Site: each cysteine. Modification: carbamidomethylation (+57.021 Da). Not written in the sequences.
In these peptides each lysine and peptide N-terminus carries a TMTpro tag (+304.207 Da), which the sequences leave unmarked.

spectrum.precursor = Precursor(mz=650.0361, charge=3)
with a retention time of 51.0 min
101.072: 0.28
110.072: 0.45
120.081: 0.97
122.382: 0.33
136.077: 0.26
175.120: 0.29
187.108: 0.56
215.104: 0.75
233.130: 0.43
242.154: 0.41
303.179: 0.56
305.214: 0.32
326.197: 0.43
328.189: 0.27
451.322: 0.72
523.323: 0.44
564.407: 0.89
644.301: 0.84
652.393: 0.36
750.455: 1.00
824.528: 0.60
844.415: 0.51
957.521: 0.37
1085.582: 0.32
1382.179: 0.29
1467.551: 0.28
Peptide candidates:
1. AFQVIQLSLPEDQR (fairly confident, 90%)
Formula: C81[13C]7H143N21[15N]2O26
Theoretical neutral mass: 1947.0750 Da
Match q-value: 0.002
Protein: Follistatin-related protein 5 (Fstl5, Q8BFR2)
Protein positions: 241-254
Species: Mus musculus
Peak labels:
101.072 Q immonium
120.081 F immonium
175.120 y1
303.179 y2
305.214 cleaved tag
523.323 b2
644.301 y5
750.455 b4
844.415 y7

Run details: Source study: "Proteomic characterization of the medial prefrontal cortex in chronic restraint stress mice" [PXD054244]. Biological source: Mus musculus. Sample details: material: medial prefrontal cortex. Enzyme: trypsin. Data were collected on Orbitrap Fusion Lumos.